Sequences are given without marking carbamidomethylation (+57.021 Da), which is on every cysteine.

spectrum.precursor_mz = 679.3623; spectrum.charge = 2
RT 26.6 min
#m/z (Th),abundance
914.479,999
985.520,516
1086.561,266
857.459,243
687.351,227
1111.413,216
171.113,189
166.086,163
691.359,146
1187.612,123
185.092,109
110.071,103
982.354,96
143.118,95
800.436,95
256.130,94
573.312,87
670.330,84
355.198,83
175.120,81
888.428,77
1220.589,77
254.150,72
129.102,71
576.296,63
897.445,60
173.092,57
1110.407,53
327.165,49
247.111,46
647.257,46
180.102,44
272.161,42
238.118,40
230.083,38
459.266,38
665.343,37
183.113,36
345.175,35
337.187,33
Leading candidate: VATTAGGLNNLGNR, 99%
Molecular formula: C55H96N20O20
Theoretical neutral mass: 1356.7110 Da
Precursor error: -0.7 ppm
Matched intensity: 67%
Cleavages seen: 10 of 13
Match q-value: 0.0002
From protein: RRM domain-containing protein (SMACR_08880, A0A8S9A3Z8)
Protein positions: 418-431
Species: Sordaria macrospora
Peak identities: y9 914.48; y10 985.52; y11 1086.56; y8 857.46; y6 687.35; b2 171.11; y12 1187.61; a2 143.12; y7 800.44; y5 573.31; y6-NH3 670.33; b4-H2O 355.20; y1 175.12; b3-H2O 254.15; y9-NH3 897.45; internal AT 173.09; b3 272.16; y4 459.27; internal ATTA 345.18

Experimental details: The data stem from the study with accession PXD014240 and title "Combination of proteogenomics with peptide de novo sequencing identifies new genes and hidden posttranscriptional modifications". Origin (species): Sordaria macrospora. Recorded for this sample: strain: R19027 (wild type); genotype: wild type; genome: PRJNA391581; material: mycelium; time: 7 days; medium: BMM liquid medium; method: trypsin digestion, pH 8. Proteolysis: trypsin.